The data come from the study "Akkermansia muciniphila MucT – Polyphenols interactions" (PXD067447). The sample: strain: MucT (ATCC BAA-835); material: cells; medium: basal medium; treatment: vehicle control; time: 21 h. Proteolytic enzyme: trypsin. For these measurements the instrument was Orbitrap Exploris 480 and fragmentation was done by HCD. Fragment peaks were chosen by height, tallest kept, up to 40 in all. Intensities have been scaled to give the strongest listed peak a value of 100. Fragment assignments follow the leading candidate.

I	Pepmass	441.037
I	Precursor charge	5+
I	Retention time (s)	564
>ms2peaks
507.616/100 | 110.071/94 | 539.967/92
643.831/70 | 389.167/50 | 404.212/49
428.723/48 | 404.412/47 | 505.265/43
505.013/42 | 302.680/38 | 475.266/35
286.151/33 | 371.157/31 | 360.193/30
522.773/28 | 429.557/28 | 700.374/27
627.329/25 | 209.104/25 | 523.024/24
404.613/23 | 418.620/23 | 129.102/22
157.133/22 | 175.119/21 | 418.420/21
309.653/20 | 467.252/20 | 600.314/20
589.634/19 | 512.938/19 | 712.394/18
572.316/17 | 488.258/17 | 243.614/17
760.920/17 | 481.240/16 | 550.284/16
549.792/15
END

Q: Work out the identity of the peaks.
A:
110.07 imm H
157.13 a2
175.12 y1
209.10 internal AH
286.15 y7(3+)
302.68 y5(2+)
360.19 y6(2+)
389.17 internal DVSS
404.21 y17(5+)
404.41 y17(5+) iso1
404.61 y17(5+) iso2
418.42 y18(5+)
418.62 y18(5+) iso1
428.72 y7(2+)
429.56 y11(3+)
467.25 y12(3+)
481.24 internal HLTE
488.26 y4-17
512.94 y13(3+)
549.79 y9(2+)
589.63 y15(3+)
600.31 y10(2+)
627.33 y16(3+)
643.83 y11(2+)
700.37 y12(2+)

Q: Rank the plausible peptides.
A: IAHLTEHLSTNKHDVSSRR (confidence 99%)